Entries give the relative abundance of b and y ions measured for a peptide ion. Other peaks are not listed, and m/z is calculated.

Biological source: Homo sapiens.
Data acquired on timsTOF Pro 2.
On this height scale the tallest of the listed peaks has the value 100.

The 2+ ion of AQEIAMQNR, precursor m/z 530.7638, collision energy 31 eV
417.220 56 y3
513.267 100 b5
548.261 94 y4
619.298 74 y5
732.382 34 y6
861.425 39 y7
886.409 53 b8

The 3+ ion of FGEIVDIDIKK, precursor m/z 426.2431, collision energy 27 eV
275.208 42 y2
334.140 65 b3
388.292 39 y3
447.224 58 b4
503.319 100 y4
546.292 30 b5
616.403 44 y5
661.319 74 b6
731.430 70 y6
830.498 63 y7

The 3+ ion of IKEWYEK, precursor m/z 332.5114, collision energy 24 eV
276.155 57 y2
371.229 52 b3
439.219 57 y3
441.721 96 y6^2
625.298 100 y4
754.341 71 y5

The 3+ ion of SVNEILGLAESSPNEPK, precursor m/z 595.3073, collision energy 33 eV
244.129 44 y4^2
373.208 83 y3
430.193 64 b4
487.251 38 y4
543.277 41 b5
584.304 94 y5
671.336 53 y6
713.383 96 b7
742.386 58 y14^2
758.368 54 y7
826.467 76 b8
887.411 67 y8
958.448 100 y9
1241.637 47 y12

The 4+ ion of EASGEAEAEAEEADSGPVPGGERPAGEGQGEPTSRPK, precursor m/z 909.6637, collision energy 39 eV
345.140 54 b4
545.220 100 b6
874.342 51 b9
945.380 43 b10
953.972 78 y19^2
1056.543 37 y10
1124.059 63 y23^2
1381.652 38 y28^2

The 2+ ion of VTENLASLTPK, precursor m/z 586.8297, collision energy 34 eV
244.166 43 y2
330.166 54 b3
345.213 83 y3
444.209 39 b4
458.297 35 y4
545.329 41 y5
557.293 31 b5
616.366 85 y6
729.451 100 y7
843.493 36 y8
929.494 33 b9
972.536 32 y9
1026.547 29 b10
1073.584 35 y10

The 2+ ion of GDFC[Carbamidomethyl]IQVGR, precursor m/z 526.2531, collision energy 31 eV
232.140 8 y2
320.124 15 b3
331.209 12 y3
459.267 78 y4
480.155 10 b4
572.352 100 y5
593.239 17 b5
721.297 11 b6
732.382 19 y6
879.451 11 y7